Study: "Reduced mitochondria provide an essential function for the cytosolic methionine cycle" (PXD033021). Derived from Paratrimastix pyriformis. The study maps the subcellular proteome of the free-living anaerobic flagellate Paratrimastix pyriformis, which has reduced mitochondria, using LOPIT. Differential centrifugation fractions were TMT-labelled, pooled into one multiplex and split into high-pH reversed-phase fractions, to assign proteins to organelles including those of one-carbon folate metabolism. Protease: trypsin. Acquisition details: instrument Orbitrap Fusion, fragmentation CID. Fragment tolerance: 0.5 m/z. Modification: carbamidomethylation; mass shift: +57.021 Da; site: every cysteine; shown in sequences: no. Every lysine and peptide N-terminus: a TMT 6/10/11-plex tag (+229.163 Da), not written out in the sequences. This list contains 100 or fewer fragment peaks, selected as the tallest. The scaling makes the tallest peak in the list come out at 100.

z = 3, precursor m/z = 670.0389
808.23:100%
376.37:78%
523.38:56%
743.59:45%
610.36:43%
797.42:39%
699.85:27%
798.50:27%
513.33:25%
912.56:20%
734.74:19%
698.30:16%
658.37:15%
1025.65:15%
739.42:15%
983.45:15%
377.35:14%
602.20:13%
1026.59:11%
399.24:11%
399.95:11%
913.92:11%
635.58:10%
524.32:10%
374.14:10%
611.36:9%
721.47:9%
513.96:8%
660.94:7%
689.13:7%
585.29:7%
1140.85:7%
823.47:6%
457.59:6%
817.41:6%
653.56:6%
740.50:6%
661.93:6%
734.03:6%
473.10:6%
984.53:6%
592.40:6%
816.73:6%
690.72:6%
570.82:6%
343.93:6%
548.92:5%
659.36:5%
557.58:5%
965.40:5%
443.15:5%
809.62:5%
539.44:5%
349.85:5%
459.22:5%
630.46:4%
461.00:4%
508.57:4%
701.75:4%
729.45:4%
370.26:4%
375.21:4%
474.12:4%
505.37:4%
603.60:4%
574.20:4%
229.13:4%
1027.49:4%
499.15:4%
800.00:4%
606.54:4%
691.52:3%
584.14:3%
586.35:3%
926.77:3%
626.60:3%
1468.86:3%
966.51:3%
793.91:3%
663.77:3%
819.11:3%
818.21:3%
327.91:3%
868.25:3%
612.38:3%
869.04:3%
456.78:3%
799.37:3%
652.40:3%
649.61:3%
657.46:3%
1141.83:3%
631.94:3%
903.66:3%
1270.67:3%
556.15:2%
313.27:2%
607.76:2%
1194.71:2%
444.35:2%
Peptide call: GGIQLVDIDEESFK
Posterior probability: 99%
Elemental formula: C84[13C]8H148N18[15N]2O29
Calculated mass: 2007.0930 Da
Explained intensity: 62%
Protein: 6-deoxyerythronolide-B synthase EryA1 (PAPYR_2110, A0ABQ8UUU9)
Protein positions: 4940-4953
Taxon: Paratrimastix pyriformis
Measured neutral mass: 2007.095 Da
Residues the ladder does not order: G1-Q4
Interpreted peaks:
ion	m/z
y1	376.37
y1 isotope	377.35
b6^2	399.24
b7^2	456.78
y2-H2O	505.37
b8^2	513.33
y2	523.38
y2 isotope	524.32
y7^2	548.92
b9^2	570.82
b4	585.29
b4 isotope	586.35
y3-H2O	592.40
y3	610.36
y3 isotope	611.36
b10^2	635.58
b5	698.30
b11^2	699.85
y4-H2O	721.47
y4	739.42
y4 isotope	740.50
b12^2	743.59
b6	797.42
b13-H2O^2	808.23
b7	912.56
y6	983.45
y6 isotope	984.53
b8	1025.65
b8 isotope	1026.59